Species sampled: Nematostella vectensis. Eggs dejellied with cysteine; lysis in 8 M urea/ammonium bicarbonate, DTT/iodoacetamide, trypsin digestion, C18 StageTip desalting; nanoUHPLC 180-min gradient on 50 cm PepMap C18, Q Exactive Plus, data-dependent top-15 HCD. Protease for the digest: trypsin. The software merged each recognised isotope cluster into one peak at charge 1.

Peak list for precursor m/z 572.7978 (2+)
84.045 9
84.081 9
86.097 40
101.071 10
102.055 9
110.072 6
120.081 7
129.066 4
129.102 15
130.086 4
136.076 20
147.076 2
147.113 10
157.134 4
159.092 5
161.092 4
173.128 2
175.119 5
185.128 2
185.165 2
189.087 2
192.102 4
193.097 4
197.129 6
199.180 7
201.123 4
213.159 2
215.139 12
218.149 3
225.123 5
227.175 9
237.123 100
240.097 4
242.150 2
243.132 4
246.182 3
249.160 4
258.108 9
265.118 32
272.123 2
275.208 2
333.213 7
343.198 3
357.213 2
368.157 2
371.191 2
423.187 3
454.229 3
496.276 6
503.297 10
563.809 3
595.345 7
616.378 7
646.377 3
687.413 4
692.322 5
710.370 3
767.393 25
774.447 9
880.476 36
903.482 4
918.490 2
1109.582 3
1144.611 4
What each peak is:
- 147.113: y1
- 246.182: y2
- 333.213: y3
- 496.276: y4
- 595.345: y5
- 710.370: y6
- 767.393: y7
- 880.476: y8
- 265.118: b2
- 129.102: y1-H2O
- 130.086: y1-NH3
- 237.123: a2
- 272.123: GDV internal
- 84.081: immonium K-NH3
- 86.097: immonium L/I
- 136.076: immonium Y
Candidate sequences:
- TYLGDVYSVK, 0.99
Mods: none
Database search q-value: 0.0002
Neutral mass: 1143.581 Da